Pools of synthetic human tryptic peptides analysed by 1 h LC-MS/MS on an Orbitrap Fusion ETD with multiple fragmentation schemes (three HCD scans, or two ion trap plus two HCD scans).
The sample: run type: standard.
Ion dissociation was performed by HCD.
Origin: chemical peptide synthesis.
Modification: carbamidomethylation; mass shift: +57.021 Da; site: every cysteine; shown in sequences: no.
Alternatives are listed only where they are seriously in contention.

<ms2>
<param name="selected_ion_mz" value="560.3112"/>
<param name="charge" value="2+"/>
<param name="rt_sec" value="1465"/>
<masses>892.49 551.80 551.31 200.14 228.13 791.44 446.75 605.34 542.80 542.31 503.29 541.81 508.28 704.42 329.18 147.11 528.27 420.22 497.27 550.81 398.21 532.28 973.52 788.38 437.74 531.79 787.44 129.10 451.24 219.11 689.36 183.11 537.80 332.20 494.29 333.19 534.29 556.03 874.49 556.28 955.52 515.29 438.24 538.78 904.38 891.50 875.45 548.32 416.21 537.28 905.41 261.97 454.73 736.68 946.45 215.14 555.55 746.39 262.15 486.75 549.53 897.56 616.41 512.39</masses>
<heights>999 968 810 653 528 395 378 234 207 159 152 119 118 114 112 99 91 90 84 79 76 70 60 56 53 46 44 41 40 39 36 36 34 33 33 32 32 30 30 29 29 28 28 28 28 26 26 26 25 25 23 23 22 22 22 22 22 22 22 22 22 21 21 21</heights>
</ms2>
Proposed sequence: NLTSVGKSWK
Chance of being right: 99%
Not ruled out: nothing close
Modified residues: none
Calculated mass: 1118.6084 Da
Order not fixed by the main ion series: none
Ion assignments: 129.10 [y_1-H2O], 147.11 [y_1], 200.14 [a_2], 215.14 [int LT], 228.13 [b_2], 329.18 [b_3], 333.19 [y_2], 398.21 [b_4-H2O], 416.21 [b_4], 420.22 [y_3], 437.74 [y_8-H2O++], 438.24 [y_8-NH3++], 446.75 [y_8++], 497.27 [b_5-H2O], 503.29 [y_9++], 515.29 [b_5], 548.32 [y_4], 551.31 [p-H2O++], 551.80 [p-NH3++], 605.34 [y_5], 704.42 [y_6], 787.44 [b_8], 791.44 [y_7], 892.49 [y_8], 973.52 [b_9]